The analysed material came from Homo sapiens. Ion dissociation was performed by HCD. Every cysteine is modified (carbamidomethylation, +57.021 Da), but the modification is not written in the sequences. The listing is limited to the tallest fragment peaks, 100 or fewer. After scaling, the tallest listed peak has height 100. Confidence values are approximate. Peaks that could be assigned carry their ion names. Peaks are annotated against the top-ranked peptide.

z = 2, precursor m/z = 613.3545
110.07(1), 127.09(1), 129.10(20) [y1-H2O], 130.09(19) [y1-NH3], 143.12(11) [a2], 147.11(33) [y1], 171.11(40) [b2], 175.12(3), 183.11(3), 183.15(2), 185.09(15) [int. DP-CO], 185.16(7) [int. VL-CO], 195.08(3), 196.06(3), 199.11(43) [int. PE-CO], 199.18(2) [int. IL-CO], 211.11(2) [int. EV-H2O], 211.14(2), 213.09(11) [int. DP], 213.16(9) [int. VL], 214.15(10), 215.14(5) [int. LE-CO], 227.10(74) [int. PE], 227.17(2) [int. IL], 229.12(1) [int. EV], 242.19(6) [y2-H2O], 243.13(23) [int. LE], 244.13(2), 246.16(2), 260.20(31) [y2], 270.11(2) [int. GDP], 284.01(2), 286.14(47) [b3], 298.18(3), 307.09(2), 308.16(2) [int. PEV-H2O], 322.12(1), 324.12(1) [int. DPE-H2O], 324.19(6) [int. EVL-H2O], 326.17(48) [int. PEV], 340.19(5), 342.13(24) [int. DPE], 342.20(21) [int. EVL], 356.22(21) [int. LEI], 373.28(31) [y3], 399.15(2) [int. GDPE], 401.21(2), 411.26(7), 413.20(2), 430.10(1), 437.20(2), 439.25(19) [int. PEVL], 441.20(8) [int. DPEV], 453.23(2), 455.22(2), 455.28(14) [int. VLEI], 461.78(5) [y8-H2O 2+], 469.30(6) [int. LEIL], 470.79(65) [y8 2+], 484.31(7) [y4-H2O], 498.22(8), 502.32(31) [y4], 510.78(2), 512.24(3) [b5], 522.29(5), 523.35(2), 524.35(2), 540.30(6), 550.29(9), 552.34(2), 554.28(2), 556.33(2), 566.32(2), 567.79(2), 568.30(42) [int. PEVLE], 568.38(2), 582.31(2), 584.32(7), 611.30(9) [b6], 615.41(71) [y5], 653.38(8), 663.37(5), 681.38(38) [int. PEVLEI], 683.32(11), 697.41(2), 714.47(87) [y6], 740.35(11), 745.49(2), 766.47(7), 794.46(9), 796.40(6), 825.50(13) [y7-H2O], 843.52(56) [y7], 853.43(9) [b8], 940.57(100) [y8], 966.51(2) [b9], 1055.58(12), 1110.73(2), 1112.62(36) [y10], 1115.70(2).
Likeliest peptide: IGDPEVLEILK [secure]
Mods: none; Theoretical neutral mass: 1224.6966 Da; Precursor mass error: -1.7 ppm; Matched intensity: 86%; Backbone bonds with an ion: 10 of 10; Organism: Homo sapiens; Observed mass: 1224.694 Da; Order not fixed by the main ion series: none